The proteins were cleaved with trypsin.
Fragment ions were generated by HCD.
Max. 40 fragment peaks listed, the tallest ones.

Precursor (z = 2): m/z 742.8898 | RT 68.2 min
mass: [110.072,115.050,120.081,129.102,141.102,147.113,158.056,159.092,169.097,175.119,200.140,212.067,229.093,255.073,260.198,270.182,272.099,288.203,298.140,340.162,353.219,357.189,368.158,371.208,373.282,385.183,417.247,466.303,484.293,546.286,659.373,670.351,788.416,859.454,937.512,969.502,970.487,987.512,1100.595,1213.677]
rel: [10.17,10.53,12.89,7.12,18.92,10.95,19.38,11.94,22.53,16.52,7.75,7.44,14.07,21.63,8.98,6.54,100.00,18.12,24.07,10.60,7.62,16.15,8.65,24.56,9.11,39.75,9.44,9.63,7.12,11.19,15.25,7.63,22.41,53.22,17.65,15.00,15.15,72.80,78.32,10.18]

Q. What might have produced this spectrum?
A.
- [Carbamyl]-NNLLQAELEELR (prob. 0.99)

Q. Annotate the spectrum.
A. 158.056 -> b1 | 175.119 -> y1 | 255.073 -> b2-NH3 | 272.099 -> b2 | 288.203 -> y2 | 357.189 -> a3 | 368.158 -> b3-NH3 | 385.183 -> b3 | 417.247 -> y3 | 546.286 -> y4 | 659.373 -> y5 | 788.416 -> y6 | 859.454 -> y7 | 969.502 -> y8-H2O | 970.487 -> y8-NH3 | 987.512 -> y8 | 1100.595 -> y9 | 1213.677 -> y10

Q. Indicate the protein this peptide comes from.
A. Myosin-6 (MYH6, P13533), residues 1680 to 1691; it is shared, with other genes numbering 1.

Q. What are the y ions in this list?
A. y1, y2, y3, y4, y5, y6, y7, y8, y9 and y10.

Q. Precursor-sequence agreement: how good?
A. The expected m/z is 742.8888, making the error +1.3 ppm.

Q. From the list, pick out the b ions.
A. b1, b2 and b3.